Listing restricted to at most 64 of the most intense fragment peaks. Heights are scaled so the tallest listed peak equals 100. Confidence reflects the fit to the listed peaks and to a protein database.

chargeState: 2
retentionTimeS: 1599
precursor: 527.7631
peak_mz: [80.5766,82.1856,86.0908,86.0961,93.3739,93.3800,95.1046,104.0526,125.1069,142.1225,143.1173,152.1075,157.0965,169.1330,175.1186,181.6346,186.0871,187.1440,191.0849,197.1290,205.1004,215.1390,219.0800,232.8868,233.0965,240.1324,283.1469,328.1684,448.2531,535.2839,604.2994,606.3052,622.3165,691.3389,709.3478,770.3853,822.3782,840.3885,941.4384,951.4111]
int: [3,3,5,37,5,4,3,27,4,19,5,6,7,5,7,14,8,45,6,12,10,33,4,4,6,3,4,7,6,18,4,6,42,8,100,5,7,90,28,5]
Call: LTMSSSSVSR (prob. 99%)
PTMs: none | Formula: C41H75N13O17S | Calculated mass: 1053.5125 Da | Error: -0.8 ppm | Share of listed intensity explained: 81% | Bonds covered: 7 of 9 | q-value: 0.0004 | Observed mass: 1053.512 Da | Order not fixed by the main ion series: S7-S9
Interpreted peaks: 86.10 [imm L/I]; 104.05 [imm M]; 175.12 [y1]; 187.14 [a2]; 191.08 [MS-CO internal]; 197.13 [b2-H2O]; 205.10 [TM-CO internal]; 215.14 [b2]; 219.08 [MS internal]; 233.10 [TM internal]; 328.17 [b3-H2O]; 448.25 [y4]; 535.28 [y5]; 604.30 [y6-H2O]; 622.32 [y6]; 691.34 [y7-H2O]; 709.35 [y7]; 822.38 [y8-H2O]; 840.39 [y8]; 941.44 [y9]

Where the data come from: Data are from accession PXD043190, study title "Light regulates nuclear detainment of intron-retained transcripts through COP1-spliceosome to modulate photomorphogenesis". Organism(s): Arabidopsis thaliana. Recorded for this sample: genotype: DCS3 overexpression (HA tag); treatment: immunoprecipitation bait DCS3 (HA tag). Protein cleavage by trypsin. The instrument was Orbitrap Fusion, and the fragmentation method was HCD.